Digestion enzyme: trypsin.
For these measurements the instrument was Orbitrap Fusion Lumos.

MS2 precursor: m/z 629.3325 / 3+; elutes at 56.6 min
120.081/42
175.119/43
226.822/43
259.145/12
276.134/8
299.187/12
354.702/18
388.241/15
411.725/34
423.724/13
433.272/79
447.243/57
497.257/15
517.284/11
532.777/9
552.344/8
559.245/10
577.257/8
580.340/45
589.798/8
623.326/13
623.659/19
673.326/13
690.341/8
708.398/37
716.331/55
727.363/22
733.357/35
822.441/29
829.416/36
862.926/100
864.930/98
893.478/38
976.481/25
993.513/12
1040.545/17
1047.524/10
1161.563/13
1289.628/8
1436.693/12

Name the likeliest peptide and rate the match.
#1 [TMTpro]-QFQNAFISEEGRR (very strong)

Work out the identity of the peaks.
y1 at 175.119, y3 at 388.241, y4 at 517.284, y4++ at 259.145, y6 at 733.357, y7++ at 423.724, y8 at 993.513, y8++ at 497.257, y9++ at 532.777, y10++ at 589.798, y12++ at 727.363, b1 at 433.272, b2 at 580.340, b3 at 708.398, b4 at 822.441, b5 at 893.478, b6 at 1040.545, y6-NH3 at 716.331, y7-NH3 at 829.416, y8-NH3 at 976.481, y9-NH3 at 1047.524, y10-NH3 at 1161.563, y11-NH3 at 1289.628, y12-NH3 at 1436.693, a2 at 552.344, parent-H2O+++ at 623.326, parent-NH3+++ at 623.659, internal-FQ at 276.134, F immonium at 120.081

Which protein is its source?
Putative N-acetylneuraminic acid synthetase (neuB, Q6MMF1), residues 172 to 184.

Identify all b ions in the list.
b1, b2, b3, b4, b5 and b6.

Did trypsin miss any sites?
Missed sites: 1, after R12.